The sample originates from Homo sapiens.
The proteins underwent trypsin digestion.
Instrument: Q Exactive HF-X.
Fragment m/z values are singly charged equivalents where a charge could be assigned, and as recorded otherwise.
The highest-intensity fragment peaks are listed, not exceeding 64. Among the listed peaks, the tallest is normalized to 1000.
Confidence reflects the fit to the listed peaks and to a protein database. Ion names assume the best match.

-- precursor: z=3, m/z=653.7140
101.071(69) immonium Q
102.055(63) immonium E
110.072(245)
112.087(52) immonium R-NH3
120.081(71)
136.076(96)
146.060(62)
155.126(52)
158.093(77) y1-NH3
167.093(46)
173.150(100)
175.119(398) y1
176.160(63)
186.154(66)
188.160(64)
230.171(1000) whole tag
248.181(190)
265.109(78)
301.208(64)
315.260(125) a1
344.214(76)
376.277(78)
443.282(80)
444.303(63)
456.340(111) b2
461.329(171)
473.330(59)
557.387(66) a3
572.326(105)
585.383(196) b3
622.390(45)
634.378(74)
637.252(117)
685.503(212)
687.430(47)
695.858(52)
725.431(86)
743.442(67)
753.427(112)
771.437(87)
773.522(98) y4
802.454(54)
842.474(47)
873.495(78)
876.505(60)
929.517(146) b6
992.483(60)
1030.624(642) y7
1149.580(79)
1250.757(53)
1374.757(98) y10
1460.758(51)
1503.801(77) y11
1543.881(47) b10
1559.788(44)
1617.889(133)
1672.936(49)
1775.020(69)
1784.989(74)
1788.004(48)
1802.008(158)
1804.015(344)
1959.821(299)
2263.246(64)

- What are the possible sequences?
  (tmt)-LLETQDGAEK(tmt)QLR (prob. 99%)

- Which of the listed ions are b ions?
  b2, b3, b6 and b10.

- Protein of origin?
  Kinetochore protein Spc24 (SPC24, Q8NBT2), residues 41 to 53.